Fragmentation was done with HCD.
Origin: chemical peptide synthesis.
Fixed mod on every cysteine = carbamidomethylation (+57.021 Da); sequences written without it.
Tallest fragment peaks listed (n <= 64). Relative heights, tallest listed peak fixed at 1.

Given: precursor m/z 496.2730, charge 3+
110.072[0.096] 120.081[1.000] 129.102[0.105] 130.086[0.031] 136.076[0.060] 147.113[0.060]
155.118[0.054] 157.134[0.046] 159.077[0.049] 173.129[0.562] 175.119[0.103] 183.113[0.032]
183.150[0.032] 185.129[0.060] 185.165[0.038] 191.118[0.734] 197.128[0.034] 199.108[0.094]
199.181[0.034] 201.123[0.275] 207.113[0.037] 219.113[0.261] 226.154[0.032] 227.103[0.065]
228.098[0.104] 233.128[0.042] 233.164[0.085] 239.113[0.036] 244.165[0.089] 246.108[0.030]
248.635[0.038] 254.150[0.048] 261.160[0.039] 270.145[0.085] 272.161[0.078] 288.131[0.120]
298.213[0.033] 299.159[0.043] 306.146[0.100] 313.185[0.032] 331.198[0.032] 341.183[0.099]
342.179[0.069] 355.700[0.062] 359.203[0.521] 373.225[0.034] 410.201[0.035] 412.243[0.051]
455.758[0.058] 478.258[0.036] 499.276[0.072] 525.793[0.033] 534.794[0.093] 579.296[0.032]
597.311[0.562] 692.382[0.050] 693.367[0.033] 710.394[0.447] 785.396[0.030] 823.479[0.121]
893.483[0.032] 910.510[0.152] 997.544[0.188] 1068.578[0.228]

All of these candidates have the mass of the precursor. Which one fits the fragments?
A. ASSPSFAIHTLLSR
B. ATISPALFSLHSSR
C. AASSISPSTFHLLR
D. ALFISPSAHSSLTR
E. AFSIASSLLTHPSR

E, i.e. AFSIASSLLTHPSR. Count of matched b and y ions: 3 for A, 1 for B, 1 for C, 3 for D and 17 for E.

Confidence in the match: 99%
Ions assigned: imm. H 110.07, imm. F 120.08, int. IA-CO 157.13, int. AS 159.08, int. SI-CO 173.13, y1 175.12, int. SI-H2O 183.11, int. IA 185.13, a2 191.12, int. SI 201.12, b2 219.11, int. ASS-H2O 228.10, int. TH 239.11, int. ASS 246.11, y4(2+) 248.64, int. SIA-H2O 254.15, int. SIA 272.16, b3-H2O 288.13, y5(2+) 299.16, b3 306.15, y3-NH3 342.18, y6(2+) 355.70, y3 359.20, y7(2+) 412.24, y8(2+) 455.76, y9(2+) 499.28, y10-H2O(2+) 525.79, y10(2+) 534.79, y5-H2O 579.30, y5 597.31, y6-H2O 692.38, y6-NH3 693.37, y6 710.39, y7 823.48, y8-NH3 893.48, y8 910.51, y9 997.54, y10 1068.58